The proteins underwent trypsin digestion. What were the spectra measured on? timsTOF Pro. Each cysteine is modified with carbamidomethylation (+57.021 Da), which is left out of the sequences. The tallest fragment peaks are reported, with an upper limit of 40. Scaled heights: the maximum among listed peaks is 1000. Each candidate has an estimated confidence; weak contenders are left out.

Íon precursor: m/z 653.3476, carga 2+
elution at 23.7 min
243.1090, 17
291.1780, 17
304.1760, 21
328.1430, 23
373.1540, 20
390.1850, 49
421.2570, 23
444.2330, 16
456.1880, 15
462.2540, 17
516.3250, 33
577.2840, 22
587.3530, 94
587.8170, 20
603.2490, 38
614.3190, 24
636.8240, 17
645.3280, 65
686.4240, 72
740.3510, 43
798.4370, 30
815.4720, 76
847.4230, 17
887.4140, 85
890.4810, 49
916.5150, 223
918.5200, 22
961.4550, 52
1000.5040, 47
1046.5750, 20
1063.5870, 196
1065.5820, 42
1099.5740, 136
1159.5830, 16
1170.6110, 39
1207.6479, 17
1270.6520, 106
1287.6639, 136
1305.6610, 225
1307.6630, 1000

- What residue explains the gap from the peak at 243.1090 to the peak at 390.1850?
  That is a gap of 147.0760, so it matches phenylalanine (F) (residue mass 147.0684).

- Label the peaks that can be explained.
  516.3250 [y4], 587.3530 [y5 +A], 686.4240 [y6 +V], 815.4720 [y7 +E], 916.5150 [y8 +T], 1063.5870 [y9 +F], 243.1090 [b2 +NQ], 390.1850 [b3 +F], 1159.5830 [b10], 798.4370 [y7-NH3], 1046.5750 [y9-NH3], 587.8170 [y10-NH3²⁺], 373.1540 [b3-NH3], 603.2490 [b5-NH3]

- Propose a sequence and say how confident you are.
  NQFTEVAQQIK [almost certain]
Probable co-eluting peptide: HAVIFYDDLSK (2+, m/z 654.33): 421.2570 [b4], 577.2840 [y5], 740.3510 [y6], 1000.5040 [y8], 1099.5740 [y9], 1170.6110 [y10]